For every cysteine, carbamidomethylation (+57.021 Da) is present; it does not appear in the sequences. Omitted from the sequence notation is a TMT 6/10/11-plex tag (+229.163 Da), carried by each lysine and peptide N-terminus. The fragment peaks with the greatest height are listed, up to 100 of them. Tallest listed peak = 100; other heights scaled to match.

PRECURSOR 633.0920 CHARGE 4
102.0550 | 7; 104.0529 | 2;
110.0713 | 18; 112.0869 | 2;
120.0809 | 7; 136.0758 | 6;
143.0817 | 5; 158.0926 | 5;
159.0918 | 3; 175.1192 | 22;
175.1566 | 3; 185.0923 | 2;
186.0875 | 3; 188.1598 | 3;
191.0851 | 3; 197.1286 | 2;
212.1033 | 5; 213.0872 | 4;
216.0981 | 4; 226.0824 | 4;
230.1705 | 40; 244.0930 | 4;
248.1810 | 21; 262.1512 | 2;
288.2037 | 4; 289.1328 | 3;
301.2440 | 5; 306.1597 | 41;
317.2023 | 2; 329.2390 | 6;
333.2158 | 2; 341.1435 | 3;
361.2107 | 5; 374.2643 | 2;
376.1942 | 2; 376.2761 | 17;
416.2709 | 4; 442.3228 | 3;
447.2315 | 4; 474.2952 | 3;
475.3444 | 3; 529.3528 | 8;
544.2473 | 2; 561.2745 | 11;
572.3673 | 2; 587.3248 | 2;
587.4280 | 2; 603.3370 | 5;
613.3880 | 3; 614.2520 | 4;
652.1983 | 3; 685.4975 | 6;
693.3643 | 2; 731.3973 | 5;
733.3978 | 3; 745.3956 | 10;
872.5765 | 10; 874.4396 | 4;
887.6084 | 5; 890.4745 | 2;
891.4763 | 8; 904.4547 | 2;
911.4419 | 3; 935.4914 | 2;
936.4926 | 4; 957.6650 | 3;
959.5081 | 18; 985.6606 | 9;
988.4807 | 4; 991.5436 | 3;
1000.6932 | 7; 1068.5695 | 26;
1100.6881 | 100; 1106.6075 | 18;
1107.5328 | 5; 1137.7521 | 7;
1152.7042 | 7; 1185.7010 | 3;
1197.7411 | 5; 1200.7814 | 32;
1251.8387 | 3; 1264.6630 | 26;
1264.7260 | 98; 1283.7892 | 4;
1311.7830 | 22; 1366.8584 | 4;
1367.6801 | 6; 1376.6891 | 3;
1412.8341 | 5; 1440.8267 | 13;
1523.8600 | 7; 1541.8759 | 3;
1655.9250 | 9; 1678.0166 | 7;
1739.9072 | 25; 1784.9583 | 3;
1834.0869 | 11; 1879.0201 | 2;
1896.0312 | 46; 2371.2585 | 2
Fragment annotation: 175.1192 y1 +R, 262.1512 y2 +S, 376.1942 y3 +N, 447.2315 y4 +A, 561.2745 y5 +N, 745.3956 y7 +IA, 874.4396 y8 +E, 988.4807 y9 +N, 587.4280 b1 +K, 872.5765 b3 +VW, 985.6606 b4 +L, 1100.6881 b5 +D, 1197.7411 b6 +P, 1311.7830 b7 +N, 1440.8267 b8 +E, 1541.8759 b9 +T, 1655.9250 b10 +N, 1784.9583 b11 +E, 158.0926 y1-17, 544.2473 y5-17, 1523.8600 b9-18, 1068.5695 b15-18^2+, 957.6650 a4, 1283.7892 a7, 1412.8341 a8, 341.1435 PNE internal, 102.0550 imm(E), 112.0869 imm(R-17), 159.0918 imm(W), 230.1705 intact tag
Interpretation: KVWLDPNETNEIANANSR [0.99]
Modifications: only the fixed ones
Matched intensity: 36%
Backbone bonds with an ion: 15 of 17
Protein's organism: Homo sapiens
Residues whose order the peaks leave open: V2-W3, I12-A13

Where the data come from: Taxon: Homo sapiens. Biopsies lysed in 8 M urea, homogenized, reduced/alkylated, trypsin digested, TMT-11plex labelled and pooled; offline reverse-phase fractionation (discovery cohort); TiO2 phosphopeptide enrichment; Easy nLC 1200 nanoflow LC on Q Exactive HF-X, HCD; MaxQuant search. The sample: material: esophageal biopsy; multiplexed: Barrett's esophagus, paired adjacent normal and non-Barrett's control biopsies. The sample was digested using trypsin. Analysis was carried out on Q Exactive HF-X. Fragments with a clear isotope pattern were recalculated as singly charged ions.